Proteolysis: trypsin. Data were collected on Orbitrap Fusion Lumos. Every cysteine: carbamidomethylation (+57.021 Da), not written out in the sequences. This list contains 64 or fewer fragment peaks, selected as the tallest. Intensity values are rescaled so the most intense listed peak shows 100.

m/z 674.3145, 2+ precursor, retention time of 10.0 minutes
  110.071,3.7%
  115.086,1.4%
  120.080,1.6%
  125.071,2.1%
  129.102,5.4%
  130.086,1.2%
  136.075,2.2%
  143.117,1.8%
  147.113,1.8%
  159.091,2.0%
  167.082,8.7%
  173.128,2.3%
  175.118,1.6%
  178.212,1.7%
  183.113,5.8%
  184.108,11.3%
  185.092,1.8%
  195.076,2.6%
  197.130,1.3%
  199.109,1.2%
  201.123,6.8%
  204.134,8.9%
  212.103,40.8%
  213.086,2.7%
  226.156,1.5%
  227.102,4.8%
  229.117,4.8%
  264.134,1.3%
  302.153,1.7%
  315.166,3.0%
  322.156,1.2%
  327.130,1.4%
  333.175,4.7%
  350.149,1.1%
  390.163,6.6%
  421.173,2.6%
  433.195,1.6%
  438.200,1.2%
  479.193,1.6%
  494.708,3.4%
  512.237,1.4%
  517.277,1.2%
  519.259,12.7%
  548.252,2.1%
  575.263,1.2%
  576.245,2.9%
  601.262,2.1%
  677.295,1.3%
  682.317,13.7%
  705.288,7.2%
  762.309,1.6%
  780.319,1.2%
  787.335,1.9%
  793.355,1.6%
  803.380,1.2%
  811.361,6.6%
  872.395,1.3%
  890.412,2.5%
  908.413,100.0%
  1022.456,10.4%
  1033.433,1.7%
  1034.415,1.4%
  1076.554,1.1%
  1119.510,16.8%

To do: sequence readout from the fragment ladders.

Precursor m/z 674.3145 at 2+ works out to 1346.614 Da neutral mass.

The y series goes from the C-terminus, and its starting value is water plus a proton (19.018):
y1 147.113: +128.095 = K
y2 204.134: +57.021 = G
y3 333.175: +129.041 = E
y4 519.259: +186.084 = W
y5 682.317: +163.058 = Y
y6 811.361: +129.044 = E
y7 908.413: +97.052 = P
y8 1022.456: +114.043 = N
y9 1119.510: +97.054 = P
From the last y ion to the whole peptide (MH+): 228.11 = a gap (could be D + L/I, or E + V, or M + P, in either order)

Together the steps give [gap 228.11]PNPEYWEGK, with each open stretch written as its mass.

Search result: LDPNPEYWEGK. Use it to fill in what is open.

- LD: calculated 228.111, observed 228.11
Whole peptide: calculated 1346.614 Da, measured 1346.614.

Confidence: 99%
Peak identities: y1 (147.113), y2 (204.134), y3 (333.175), y4 (519.259), y5 (682.317), y6 (811.361), y7 (908.413), y8 (1022.456), y9 (1119.510), b2 (229.117), y1-H2O (129.102), y1-NH3 (130.086), y3-H2O (315.166), y6-H2O (793.355), y7-H2O (890.412), a2 (201.123), int(PN-CO) (184.108), int(DP-CO) (185.092), int(PE-CO) (199.109), int(PN) (212.103), int(DP) (213.086), int(PE) (227.102), int(YW-CO) (322.156), int(DPN) (327.130), int(YW) (350.149), int(PEY) (390.163), int(PNPE) (438.200), int(EYW) (479.193), int(PEYW) (576.245), int(PNPEY) (601.262), int(PEYWE) (705.288), int(PEYWEG) (762.309), int(PNPEYW) (787.335), imm(Y) (136.075), imm(W) (159.091)